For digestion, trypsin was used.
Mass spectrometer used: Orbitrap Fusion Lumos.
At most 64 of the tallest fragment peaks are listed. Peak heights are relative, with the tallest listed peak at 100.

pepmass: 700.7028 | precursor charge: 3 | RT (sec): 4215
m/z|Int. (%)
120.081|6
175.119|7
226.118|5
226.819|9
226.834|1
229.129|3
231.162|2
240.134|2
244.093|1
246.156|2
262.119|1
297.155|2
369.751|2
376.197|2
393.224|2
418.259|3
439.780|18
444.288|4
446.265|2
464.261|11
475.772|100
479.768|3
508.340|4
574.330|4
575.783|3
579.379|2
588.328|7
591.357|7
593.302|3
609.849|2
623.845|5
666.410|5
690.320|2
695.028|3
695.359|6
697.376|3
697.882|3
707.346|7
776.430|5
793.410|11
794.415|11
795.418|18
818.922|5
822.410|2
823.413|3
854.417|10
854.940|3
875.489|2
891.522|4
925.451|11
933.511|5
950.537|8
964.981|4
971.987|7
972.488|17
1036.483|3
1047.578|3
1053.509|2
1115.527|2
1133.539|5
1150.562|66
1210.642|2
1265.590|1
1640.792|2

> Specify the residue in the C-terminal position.
Arginine (R).

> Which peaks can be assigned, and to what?
Imm-F 120.081 | y1 175.119 | internal PQ 226.118 | y2-NH3 229.129 | b1 2+ 231.162 | internal NE 244.093 | y2 246.156 | internal FN 262.119 | y5 2+ 297.155 | y3-NH3 376.197 | y3 393.224 | b4 2+ 418.259 | y4 464.261 | b5 2+ 475.772 | y10 2+ 575.783 | b7 2+ 588.328 | b2-NH3 591.357 | y5 593.302 | b8 2+ 623.845 | y12 2+ 690.320 | p-NH3 3+ 695.028 | p-NH3 3+ iso1 695.359 | b9 2+ 697.376 | b9 2+ iso1 697.882 | y6 707.346 | b11 2+ 818.922 | y7 854.417 | y8 925.451 | b5-NH3 933.511 | b5 950.537 | y9-NH3 1036.483 | y9 1053.509 | y10-NH3 1133.539 | y10 1150.562 | y11 1265.590

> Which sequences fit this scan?
(+304.21)-RFLNDPQAFNEAFAR, secure
Probable second peptide in the scan: (+304.21)-VWEGVTAYPQSAGK(+304.21) [z=3] - y2 508.340 | y3 579.379 | y4 666.410 | b4 776.430 | b5 875.489 | y6 891.522 | b7 1047.578 | b8 1210.642